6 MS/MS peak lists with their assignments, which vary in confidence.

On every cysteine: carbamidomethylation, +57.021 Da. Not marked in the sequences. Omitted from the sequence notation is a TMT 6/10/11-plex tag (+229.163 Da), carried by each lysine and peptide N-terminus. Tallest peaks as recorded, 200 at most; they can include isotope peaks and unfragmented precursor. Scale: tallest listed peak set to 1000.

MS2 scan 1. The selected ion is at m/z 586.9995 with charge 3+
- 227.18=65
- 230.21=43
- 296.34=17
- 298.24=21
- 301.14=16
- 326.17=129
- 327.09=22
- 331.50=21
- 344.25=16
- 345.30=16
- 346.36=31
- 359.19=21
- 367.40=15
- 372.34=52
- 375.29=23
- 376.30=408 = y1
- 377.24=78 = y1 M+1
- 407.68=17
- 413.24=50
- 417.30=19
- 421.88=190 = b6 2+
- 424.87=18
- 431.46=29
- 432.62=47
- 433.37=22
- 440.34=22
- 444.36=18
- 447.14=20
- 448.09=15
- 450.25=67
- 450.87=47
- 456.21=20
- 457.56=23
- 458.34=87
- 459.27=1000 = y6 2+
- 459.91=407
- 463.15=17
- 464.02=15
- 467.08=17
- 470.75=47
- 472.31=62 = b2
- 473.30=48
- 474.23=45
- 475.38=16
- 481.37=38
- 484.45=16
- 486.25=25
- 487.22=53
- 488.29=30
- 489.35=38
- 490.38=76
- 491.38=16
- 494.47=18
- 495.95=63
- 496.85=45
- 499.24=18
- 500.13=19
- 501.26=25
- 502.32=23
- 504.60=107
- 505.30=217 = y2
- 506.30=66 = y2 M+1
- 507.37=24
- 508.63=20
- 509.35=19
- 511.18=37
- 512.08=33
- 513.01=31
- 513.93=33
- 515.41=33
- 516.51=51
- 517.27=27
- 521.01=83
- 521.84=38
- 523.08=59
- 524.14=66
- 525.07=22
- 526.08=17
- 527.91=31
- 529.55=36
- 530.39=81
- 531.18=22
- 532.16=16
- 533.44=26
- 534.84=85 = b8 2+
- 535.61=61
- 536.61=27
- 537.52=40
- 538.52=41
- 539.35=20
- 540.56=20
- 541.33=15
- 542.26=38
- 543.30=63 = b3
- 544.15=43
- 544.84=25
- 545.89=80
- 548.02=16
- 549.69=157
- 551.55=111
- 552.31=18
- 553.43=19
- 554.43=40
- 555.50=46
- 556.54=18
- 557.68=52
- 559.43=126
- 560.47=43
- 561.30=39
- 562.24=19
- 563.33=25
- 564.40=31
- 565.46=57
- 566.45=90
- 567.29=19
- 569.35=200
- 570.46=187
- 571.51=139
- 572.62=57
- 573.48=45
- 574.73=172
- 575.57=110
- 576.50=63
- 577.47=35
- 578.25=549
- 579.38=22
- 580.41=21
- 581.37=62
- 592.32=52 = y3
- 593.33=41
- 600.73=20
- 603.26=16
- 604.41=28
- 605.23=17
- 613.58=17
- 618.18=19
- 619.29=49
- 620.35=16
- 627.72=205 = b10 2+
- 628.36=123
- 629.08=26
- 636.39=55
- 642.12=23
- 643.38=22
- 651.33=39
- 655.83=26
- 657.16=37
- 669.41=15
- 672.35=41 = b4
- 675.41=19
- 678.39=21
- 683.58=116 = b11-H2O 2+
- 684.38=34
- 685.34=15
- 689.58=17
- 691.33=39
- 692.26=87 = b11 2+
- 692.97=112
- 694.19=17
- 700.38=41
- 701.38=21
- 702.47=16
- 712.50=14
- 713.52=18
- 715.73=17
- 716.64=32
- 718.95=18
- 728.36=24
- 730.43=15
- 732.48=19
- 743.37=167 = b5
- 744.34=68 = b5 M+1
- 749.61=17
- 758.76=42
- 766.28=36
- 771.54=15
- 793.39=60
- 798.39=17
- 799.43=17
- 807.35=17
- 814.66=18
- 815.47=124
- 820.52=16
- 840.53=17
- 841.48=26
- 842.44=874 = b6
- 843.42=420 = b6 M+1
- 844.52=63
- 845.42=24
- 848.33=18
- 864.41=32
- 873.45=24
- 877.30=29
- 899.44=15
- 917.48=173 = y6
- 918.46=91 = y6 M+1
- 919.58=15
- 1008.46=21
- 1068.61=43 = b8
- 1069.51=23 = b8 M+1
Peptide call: LEAEAVPEVSEK - 98%

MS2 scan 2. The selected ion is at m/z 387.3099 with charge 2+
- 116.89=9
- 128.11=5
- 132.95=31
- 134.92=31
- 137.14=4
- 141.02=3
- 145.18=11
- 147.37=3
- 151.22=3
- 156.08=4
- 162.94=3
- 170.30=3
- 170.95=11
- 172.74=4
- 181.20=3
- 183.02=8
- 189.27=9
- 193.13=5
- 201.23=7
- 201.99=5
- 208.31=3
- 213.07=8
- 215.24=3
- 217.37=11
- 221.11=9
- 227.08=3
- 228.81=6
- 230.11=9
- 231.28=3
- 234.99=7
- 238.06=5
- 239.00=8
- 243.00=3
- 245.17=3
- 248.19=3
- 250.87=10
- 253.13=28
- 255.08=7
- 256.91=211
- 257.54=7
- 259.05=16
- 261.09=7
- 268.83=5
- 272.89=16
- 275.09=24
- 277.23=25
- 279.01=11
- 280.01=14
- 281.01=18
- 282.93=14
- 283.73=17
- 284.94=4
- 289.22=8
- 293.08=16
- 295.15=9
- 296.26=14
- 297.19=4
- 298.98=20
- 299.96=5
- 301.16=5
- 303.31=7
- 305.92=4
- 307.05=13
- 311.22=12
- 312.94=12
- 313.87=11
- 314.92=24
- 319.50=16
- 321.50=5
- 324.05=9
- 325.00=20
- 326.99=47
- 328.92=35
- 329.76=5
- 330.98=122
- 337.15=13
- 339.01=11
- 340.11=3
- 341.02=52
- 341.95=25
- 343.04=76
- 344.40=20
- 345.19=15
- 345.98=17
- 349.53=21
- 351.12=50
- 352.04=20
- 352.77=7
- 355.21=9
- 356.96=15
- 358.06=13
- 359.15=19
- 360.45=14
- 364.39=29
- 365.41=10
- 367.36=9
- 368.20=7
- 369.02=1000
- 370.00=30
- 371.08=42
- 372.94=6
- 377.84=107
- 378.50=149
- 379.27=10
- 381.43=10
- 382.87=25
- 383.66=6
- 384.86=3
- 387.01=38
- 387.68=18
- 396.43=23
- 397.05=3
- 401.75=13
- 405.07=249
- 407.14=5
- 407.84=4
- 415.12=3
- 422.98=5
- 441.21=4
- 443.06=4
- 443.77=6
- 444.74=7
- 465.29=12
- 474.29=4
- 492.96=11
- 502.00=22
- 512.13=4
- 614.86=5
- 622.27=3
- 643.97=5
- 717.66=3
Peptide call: not identified

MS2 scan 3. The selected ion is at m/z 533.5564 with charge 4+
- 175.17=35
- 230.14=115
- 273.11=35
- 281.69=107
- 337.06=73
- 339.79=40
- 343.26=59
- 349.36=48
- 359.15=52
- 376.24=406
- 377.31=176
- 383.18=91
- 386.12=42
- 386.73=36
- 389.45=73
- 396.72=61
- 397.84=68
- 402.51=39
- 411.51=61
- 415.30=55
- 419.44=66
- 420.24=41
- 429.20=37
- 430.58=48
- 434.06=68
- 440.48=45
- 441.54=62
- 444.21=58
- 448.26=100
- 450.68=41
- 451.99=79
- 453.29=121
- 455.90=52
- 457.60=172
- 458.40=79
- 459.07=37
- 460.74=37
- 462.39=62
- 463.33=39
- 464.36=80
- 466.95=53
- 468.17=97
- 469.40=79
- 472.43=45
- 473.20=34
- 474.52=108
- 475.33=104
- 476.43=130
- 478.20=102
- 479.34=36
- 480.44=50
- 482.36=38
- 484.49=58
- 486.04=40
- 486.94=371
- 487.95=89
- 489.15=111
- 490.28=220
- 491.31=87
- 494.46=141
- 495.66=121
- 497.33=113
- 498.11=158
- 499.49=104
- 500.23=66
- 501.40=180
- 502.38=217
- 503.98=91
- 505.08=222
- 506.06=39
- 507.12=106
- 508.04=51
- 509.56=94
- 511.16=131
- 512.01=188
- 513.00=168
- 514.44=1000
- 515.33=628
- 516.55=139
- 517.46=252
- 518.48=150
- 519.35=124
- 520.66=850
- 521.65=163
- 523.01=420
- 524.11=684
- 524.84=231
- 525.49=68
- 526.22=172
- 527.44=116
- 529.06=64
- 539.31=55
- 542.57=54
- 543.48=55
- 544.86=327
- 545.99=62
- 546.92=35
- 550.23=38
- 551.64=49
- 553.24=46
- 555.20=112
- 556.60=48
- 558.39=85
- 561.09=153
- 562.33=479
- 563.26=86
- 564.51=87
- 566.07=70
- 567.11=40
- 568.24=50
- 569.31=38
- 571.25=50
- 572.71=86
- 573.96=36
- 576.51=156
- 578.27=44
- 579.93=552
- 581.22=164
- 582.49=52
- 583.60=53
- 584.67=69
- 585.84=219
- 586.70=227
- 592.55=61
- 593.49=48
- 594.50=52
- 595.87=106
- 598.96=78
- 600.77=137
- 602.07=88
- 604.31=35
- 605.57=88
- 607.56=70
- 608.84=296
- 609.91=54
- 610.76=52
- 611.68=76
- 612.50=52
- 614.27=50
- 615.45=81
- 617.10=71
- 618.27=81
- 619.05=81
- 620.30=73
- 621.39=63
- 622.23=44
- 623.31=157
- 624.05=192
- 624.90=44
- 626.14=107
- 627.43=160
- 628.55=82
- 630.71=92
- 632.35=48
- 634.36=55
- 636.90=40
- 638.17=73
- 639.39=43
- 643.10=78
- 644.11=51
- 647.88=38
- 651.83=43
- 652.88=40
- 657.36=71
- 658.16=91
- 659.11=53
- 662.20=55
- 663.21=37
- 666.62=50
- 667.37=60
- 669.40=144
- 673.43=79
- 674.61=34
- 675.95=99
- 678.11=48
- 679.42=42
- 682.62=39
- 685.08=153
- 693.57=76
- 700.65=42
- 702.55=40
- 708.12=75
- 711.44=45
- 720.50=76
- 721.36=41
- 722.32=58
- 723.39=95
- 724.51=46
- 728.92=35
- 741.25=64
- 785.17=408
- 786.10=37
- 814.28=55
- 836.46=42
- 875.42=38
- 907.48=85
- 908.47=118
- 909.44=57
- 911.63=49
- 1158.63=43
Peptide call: not identified

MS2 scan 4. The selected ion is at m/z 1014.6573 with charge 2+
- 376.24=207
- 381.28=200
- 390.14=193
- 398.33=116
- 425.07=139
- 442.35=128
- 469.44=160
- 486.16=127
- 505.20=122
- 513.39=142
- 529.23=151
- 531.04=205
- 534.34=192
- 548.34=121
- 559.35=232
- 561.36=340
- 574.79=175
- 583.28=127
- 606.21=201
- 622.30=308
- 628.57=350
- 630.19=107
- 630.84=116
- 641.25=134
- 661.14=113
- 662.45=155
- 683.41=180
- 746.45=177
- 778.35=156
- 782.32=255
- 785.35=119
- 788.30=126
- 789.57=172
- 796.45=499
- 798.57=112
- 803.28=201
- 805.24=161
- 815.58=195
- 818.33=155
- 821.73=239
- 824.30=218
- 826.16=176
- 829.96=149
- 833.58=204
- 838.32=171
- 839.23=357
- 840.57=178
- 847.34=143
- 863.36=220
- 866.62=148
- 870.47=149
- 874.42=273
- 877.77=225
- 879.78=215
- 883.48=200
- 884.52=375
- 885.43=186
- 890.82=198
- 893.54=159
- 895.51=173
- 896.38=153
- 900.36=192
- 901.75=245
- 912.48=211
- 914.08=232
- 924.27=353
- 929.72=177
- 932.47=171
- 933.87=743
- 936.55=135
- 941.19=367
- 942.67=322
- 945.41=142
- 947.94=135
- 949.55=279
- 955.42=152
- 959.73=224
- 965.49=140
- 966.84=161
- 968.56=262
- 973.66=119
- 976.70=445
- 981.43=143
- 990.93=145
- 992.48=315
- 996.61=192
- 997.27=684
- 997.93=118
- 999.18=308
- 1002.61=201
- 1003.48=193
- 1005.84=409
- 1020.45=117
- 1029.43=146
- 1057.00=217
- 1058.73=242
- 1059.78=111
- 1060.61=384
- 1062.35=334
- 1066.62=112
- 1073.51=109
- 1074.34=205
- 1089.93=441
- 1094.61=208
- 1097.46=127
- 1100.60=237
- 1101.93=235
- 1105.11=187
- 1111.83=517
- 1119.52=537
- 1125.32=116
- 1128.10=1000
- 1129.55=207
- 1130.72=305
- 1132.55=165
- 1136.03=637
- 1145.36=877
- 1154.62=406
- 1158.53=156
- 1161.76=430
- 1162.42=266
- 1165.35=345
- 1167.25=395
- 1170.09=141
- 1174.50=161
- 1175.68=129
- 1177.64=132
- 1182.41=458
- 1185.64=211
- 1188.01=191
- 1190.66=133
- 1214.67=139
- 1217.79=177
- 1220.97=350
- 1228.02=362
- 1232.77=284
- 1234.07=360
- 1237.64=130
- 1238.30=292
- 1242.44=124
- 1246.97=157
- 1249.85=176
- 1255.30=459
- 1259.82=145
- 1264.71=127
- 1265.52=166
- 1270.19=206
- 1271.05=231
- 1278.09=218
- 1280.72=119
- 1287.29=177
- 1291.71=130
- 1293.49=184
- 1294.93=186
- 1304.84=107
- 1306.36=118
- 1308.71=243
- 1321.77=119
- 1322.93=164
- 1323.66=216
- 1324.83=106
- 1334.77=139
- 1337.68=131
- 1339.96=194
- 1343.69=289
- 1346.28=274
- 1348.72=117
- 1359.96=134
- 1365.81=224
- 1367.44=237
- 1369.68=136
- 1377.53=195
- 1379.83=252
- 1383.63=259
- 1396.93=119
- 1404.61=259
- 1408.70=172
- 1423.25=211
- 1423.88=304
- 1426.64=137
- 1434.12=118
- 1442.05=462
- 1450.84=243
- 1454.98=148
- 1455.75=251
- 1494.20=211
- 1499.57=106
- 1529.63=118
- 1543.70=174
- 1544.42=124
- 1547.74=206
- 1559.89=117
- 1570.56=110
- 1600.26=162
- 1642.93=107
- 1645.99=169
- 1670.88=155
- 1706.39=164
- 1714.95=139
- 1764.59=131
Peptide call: no reliable match

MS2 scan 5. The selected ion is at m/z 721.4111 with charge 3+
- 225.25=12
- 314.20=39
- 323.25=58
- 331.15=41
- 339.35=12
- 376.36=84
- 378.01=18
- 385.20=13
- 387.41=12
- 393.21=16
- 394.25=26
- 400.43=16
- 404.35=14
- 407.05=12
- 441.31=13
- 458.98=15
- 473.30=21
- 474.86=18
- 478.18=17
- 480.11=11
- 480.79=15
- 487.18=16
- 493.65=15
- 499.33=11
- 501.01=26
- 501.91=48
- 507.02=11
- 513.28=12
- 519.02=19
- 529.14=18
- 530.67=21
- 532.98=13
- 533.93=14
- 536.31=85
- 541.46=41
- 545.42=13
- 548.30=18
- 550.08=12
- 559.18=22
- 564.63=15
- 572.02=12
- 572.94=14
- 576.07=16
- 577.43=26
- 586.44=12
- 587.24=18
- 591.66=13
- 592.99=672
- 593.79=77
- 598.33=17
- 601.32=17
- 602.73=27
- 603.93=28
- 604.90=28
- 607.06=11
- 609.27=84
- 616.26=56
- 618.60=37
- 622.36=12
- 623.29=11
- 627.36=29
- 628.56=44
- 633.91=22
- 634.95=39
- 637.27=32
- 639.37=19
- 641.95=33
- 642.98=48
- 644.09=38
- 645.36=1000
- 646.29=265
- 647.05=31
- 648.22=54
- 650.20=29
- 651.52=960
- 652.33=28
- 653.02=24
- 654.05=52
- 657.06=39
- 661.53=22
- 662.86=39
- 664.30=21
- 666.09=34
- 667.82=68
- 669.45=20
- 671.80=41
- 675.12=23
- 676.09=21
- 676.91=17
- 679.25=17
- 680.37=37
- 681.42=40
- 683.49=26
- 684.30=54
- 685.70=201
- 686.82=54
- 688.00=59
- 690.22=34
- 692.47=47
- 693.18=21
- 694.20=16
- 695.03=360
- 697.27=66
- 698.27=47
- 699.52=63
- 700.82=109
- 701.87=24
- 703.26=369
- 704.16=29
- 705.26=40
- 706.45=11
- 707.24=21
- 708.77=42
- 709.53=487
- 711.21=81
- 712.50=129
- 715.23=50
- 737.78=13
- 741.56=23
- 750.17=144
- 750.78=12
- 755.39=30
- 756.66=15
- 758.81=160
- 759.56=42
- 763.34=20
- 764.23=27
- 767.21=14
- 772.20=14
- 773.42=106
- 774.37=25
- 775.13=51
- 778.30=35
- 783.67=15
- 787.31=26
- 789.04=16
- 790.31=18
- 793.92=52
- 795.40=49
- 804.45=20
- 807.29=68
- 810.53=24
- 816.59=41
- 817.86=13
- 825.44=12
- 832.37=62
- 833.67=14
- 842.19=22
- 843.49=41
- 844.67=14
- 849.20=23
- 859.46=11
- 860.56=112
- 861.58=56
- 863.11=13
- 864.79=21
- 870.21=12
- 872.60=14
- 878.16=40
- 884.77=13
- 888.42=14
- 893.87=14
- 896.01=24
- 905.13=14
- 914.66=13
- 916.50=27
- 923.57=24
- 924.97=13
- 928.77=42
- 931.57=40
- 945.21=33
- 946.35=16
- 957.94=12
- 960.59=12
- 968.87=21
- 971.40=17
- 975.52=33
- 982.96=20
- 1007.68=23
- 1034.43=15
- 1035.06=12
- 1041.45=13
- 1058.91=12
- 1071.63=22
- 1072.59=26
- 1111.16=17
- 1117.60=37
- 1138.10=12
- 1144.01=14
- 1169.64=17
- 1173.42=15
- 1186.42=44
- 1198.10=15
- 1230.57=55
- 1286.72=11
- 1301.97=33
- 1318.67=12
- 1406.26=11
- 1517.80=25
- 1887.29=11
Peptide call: not identified

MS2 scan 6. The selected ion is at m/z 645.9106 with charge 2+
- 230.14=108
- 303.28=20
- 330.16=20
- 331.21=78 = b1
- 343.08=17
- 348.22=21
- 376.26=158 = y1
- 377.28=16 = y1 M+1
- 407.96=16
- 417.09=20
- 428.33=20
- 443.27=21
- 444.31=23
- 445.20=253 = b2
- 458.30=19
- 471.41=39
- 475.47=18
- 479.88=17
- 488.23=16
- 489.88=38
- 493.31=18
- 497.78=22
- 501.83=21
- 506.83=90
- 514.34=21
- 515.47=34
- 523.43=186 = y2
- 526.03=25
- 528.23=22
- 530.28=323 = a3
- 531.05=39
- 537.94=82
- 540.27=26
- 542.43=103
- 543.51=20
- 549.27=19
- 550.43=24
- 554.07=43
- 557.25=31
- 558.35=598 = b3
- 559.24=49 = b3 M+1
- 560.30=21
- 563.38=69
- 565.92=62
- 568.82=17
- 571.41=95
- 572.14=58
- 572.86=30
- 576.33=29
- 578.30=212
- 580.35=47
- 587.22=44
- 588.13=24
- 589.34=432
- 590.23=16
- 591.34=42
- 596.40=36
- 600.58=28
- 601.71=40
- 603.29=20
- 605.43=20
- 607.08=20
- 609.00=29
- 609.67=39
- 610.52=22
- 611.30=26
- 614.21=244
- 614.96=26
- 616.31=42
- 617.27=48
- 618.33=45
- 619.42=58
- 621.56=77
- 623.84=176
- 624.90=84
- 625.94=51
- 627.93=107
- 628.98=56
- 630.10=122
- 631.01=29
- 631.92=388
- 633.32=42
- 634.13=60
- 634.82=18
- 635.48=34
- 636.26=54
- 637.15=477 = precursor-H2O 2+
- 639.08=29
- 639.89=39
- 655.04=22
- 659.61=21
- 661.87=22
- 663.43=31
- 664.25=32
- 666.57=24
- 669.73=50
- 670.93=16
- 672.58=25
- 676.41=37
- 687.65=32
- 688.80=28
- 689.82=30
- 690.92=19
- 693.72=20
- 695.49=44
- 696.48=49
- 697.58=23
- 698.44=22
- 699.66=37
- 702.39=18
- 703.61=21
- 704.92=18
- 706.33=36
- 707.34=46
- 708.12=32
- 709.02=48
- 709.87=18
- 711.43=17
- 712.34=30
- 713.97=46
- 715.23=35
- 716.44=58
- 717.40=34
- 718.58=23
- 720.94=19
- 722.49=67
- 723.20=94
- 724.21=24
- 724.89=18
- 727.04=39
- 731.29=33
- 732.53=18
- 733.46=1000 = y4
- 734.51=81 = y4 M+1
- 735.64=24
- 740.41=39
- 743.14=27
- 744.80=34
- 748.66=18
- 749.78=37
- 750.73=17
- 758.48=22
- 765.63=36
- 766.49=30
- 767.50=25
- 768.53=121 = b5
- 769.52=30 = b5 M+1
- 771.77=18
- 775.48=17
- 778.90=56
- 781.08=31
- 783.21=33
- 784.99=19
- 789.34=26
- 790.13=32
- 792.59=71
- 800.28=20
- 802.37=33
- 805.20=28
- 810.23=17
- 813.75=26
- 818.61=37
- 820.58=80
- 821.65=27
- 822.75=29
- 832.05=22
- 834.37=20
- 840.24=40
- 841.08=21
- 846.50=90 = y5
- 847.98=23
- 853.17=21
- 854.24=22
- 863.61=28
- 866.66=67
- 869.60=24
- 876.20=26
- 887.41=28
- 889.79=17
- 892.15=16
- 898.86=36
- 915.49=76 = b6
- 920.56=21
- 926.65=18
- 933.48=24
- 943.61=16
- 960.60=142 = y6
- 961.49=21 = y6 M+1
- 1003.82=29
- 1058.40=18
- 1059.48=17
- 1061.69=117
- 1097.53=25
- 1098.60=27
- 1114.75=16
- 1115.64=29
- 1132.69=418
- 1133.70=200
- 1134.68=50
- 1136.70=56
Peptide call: TNLPIFK - 85%

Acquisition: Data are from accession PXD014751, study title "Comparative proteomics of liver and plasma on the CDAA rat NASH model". The biological source of the sample is Rattus norvegicus. Sample details: strain: Han Wistar (RjHan:WI); time: 12 weeks on diet; diet: CDAA and CSAA animals mixed in one TMT plex. Proteins were cut into peptides with trypsin. The measurements used Orbitrap Fusion Lumos as the mass spectrometer and CID for fragmentation. Fragment m/z values are accurate only to about 0.5.